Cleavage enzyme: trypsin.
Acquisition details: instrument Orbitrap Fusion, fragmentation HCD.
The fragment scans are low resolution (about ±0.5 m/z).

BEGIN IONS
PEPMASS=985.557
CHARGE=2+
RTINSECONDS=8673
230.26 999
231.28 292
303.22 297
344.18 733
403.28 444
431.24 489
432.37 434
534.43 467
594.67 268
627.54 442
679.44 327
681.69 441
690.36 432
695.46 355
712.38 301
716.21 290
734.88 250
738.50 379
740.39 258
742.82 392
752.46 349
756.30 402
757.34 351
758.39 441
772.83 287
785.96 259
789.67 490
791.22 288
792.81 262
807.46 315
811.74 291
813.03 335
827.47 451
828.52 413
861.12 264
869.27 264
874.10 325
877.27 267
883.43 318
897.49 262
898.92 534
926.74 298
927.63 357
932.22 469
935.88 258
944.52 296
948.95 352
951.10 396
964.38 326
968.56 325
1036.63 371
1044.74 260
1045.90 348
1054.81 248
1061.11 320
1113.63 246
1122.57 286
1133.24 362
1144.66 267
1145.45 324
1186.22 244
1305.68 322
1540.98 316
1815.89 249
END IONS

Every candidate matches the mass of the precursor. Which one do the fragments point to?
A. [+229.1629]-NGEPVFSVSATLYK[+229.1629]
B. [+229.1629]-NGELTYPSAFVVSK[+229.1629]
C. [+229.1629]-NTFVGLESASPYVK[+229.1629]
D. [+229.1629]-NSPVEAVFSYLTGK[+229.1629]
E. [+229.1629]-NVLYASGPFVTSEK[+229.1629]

Answer: D
Matching the b and y ions to the spectrum gives 2 for A, 1 for B, 3 for C, 9 for D and 4 for E.

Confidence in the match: 99%
Fragment matches: 344.18 [b1]; 403.28 [a2]; 431.24 [b2]; 534.43 [y3]; 627.54 [b4]; 738.50 [b5-18]; 756.30 [b5]; 827.47 [b6]; 897.49 [y6]; 926.74 [b7]; 1044.74 [y7]; 1305.68 [b10-18]